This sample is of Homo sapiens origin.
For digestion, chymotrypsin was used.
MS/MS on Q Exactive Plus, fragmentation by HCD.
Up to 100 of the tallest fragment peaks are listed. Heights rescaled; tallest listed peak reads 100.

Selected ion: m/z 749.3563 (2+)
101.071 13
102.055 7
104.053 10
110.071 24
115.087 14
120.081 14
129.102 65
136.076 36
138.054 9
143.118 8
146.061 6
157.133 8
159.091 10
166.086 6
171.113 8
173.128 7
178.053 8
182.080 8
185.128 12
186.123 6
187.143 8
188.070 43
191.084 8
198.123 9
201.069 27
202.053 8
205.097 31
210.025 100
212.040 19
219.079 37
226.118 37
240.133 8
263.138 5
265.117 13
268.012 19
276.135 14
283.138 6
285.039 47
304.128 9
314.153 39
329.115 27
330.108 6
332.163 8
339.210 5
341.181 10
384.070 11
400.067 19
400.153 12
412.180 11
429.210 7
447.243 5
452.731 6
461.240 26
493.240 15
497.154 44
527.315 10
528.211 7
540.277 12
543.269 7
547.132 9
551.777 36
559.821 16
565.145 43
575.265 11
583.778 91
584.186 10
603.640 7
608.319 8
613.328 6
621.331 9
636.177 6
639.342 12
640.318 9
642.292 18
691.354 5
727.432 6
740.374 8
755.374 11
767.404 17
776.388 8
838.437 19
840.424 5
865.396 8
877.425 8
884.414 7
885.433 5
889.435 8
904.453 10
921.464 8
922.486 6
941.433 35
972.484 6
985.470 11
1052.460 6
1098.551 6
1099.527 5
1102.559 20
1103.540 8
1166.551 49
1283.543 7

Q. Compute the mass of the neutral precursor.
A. 1496.698 Da, from (m/z − 1.00728) × 2.

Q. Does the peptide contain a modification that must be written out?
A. Yes. The peptide carries the following: oxidation on M12.

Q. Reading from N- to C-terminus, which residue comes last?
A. Y, tyrosine.

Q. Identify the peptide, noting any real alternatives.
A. MSLPQGEKVQAM[+15.9949]Y (prob. 99%)

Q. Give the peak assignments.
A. 182.080: y1+, 329.115: y2+, 400.153: y3+, 528.211: y4+, 755.374: y6+, 884.414: y7+, 941.433: y8+, 1166.551: y10+, 583.778: y10++, 640.318: y11++, 219.079: b2+, 332.163: b3+, 1098.551: b10+, 265.117: y2-CH4SO+, 1052.460: y9-NH3+, 551.777: y10-CH4SO++, 575.265: y10-NH3++, 608.319: y11-CH4SO++, 201.069: b2-H2O+, 314.153: b3-H2O+, 191.084: a2+, 283.138: int(PQG), 412.180: int(PQGE), 540.277: int(PQGEK), 639.342: int(PQGEKV), 101.071: imm(Q), 102.055: imm(E), 104.053: imm(M), 136.076: imm(Y)

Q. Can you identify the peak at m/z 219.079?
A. The peak at m/z 219.079 is the ion b2+, which here means the first 2 residues (MS), charge 1+.

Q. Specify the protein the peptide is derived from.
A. Glutamine synthetase (GLUL, P15104), residues 18 to 30.

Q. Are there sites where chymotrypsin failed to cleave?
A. Zero.